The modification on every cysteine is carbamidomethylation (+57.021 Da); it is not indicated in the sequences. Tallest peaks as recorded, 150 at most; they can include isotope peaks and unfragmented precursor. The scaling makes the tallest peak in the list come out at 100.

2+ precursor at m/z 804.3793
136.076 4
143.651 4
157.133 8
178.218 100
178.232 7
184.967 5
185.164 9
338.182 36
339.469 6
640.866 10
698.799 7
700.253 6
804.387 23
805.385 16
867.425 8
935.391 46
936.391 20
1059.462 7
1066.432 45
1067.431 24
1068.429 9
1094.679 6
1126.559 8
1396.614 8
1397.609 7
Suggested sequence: VLSK[+114.0429]MGYDFDYR (90%)
Mods: a diglycine remnant of ubiquitin on K4
Precursor mass error: -0.6 ppm
Share of listed intensity explained: 45%
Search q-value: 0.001
Source protein: Adenylate cyclase type 9 (ADCY9, O60503)
Taxon: Homo sapiens
Neutral mass: 1606.744 Da
Residues the ladder does not order: V1-K4, G6-D10, Y11-R12
Labelled peaks:
* 338.18 = y(2)
* 935.39 = y(7)
* 1066.43 = y(8)
* 185.16 = a(2)
* 136.08 = immonium Y
* 936.39 = y(7) iso1
* 1067.43 = y(8) iso1
* 1068.43 = y(8) iso2

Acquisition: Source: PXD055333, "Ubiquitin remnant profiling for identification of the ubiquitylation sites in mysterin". This sample is of Homo sapiens origin. Sample conditions: strain: HEK293T; material: cells; genotype: mysterin RING finger and ATPase mutant (H4014N/K2426A/K2775A) overexpression; extract: K-ε-GG ubiquitin remnant peptide enrichment. Enzyme: trypsin. Instrument: Orbitrap Fusion Lumos (fragmentation by HCD).